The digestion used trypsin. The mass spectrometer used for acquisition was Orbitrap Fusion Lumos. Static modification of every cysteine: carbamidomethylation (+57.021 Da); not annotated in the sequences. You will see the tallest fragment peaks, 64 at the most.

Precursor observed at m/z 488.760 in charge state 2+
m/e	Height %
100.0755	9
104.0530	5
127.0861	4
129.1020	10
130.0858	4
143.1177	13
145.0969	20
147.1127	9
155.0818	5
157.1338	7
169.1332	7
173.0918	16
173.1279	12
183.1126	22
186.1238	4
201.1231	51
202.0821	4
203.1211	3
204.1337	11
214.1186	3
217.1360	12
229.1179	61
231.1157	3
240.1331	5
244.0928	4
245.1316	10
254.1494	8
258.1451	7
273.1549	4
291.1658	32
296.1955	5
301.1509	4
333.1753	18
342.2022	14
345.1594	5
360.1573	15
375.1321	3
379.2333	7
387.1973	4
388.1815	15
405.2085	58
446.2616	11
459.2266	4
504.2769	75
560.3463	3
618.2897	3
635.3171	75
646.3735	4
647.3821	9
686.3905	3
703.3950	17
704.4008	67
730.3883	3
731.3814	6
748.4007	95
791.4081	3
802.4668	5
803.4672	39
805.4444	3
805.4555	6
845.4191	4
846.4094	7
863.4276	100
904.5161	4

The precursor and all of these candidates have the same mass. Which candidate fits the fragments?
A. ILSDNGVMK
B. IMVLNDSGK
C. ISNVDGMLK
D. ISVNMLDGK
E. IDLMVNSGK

E; IDLMVNSGK.

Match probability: 99%
Matched peaks: 863.4276 y8, 748.4007 y7, 635.3171 y6, 504.2769 y5, 229.1179 b2, 405.2085 y4, 201.1231 a2, 291.1658 y3, 388.1815 y4-NH3, 360.1573 internal-DLM, 342.2022 b3, 217.1360 internal-LM-CO, 204.1337 y2, 129.1020 y1-H2O, 245.1316 internal-LM, 147.1127 y1, 846.4094 y8-NH3, 731.3814 y7-NH3, 345.1594 internal-MVN, 104.0530 Imm-M, 845.4191 y8-H2O, 301.1509 internal-VNS, 186.1238 y2-H2O, 459.2266 internal-DLMV, 130.0858 y1-NH3, 202.0821 internal-NS, 273.1549 y3-H2O, 387.1973 y4-H2O, 214.1186 internal-VN, 231.1157 internal-MV, 618.2897 y6-NH3, 730.3883 y7-H2O, 203.1211 internal-MV-CO